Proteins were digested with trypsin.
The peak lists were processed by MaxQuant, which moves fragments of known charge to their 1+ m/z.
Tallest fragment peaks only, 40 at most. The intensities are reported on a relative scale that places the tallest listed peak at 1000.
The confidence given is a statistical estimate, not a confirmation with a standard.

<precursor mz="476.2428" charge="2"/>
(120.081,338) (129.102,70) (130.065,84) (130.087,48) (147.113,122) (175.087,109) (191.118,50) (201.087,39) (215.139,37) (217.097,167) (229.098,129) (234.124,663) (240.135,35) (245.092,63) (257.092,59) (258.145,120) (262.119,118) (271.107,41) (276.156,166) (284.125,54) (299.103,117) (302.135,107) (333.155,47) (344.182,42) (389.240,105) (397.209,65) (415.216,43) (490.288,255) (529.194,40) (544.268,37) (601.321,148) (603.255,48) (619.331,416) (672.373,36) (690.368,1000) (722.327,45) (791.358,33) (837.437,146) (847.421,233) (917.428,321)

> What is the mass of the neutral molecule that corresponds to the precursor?
950.471 Da, calculated as (m/z − 1.00728) × 2.

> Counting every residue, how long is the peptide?
Length: 8 residues.

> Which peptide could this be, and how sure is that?
NFAETLEK
Confidence in the match: 99%

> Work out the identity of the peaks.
[(690.368, "y6"), (234.124, "a2"), (619.331, "y5"), (120.081, "immonium F"), (490.288, "y4"), (276.156, "y2"), (601.321, "y5-H2O"), (837.437, "y7"), (147.113, "y1"), (258.145, "y2-H2O"), (262.119, "b2"), (302.135, "int(AET)"), (389.240, "y3"), (129.102, "y1-H2O"), (245.092, "b2-NH3"), (284.125, "int(AET-H2O)"), (130.087, "y1-NH3"), (333.155, "b3"), (344.182, "int(ETL)"), (201.087, "int(AE)"), (215.139, "int(TL)")]